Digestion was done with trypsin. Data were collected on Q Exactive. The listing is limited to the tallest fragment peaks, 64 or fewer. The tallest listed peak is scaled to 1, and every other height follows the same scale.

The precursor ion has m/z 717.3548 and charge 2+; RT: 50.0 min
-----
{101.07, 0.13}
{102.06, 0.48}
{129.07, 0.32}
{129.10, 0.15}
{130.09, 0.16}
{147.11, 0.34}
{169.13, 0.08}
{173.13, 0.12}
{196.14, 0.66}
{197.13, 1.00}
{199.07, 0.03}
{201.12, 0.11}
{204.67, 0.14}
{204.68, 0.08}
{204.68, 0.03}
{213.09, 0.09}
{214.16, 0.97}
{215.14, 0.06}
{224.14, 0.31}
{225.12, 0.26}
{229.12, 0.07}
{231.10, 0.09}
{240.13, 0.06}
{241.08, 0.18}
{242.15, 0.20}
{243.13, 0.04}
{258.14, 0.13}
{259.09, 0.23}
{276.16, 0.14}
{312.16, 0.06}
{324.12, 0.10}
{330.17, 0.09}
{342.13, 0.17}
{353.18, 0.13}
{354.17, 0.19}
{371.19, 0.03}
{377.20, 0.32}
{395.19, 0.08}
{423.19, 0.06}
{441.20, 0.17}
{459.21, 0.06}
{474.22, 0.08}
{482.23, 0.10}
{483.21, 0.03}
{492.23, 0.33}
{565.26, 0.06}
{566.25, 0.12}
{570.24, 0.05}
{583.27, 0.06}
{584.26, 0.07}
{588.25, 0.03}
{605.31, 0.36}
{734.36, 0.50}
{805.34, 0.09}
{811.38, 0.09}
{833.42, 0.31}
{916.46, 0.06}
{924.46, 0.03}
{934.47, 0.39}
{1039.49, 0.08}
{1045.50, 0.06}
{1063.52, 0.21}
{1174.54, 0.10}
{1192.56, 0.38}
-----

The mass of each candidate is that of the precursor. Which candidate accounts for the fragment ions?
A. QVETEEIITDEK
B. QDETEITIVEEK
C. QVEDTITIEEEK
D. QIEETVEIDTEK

Candidate D. The b and y ions that match come to 4 for A, 2 for B, 2 for C and 12 for D.

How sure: secure
Assigned peaks: a2 at 214.16 | y6 at 734.36 | immonium E at 102.06 | y8 at 934.47 | y10 at 1192.56 | y5 at 605.31 | y1 at 147.11 | y4 at 492.23 | y3 at 377.20 | y7 at 833.42 | b2-H2O at 224.14 | b2-NH3 at 225.12 | EE internal at 259.09 | y9 at 1063.52 | b2 at 242.15 | b3-NH3 at 354.17 | EE-H2O internal at 241.08 | y1-NH3 at 130.09 | y1-H2O at 129.10 | y2 at 276.16 | b3-H2O at 353.18 | y2-H2O at 258.14 | a1 at 101.07 | TV-CO internal at 173.13 | TV internal at 201.12 | b4-H2O at 482.23 | y10-H2O at 1174.54 | ET-H2O internal at 213.09 | ET internal at 231.10 | ETV internal at 330.17 | b7-H2O at 811.38 | b9-H2O at 1039.49 | y4-H2O at 474.22 | VE internal at 229.12 | b5-NH3 at 584.26 | ETV-H2O internal at 312.16 | b5-H2O at 583.27 | y8-H2O at 916.46 | y9-H2O at 1045.50 | IE-CO internal at 215.14 | EETV internal at 459.21 | IE internal at 243.13 | b4-NH3 at 483.21 | b8-H2O at 924.46 | b3 at 371.19